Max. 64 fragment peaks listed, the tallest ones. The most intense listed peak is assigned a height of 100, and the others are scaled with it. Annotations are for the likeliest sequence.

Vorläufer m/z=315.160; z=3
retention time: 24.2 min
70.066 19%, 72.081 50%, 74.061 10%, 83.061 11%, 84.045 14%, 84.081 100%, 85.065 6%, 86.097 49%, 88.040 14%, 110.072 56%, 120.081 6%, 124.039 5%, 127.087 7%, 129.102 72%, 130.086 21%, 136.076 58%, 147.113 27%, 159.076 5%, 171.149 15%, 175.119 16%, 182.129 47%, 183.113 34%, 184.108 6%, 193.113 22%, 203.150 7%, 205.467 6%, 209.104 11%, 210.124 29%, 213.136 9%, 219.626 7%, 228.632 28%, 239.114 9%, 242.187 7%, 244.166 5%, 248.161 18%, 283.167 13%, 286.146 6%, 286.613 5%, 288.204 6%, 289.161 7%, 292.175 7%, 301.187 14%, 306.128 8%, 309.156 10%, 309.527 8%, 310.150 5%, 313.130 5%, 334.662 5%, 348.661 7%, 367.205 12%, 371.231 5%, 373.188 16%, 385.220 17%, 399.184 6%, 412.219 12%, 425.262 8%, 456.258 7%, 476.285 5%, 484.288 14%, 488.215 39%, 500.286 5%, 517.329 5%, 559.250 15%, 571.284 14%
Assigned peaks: no ion series assigned
Leading candidate: no peptide assigned
Precursor neutral mass: 942.458 Da

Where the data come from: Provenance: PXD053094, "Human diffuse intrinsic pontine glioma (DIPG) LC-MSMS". Taxonomy: Homo sapiens. The sample: material: anti-Flag immunoprecipitate from whole-cell lysate; extract: Flag affinity pull-down, SDS-PAGE gel bands. The protein sample was treated with trypsin for digestion. The instrument was Q Exactive HF, and the fragmentation method was HCD.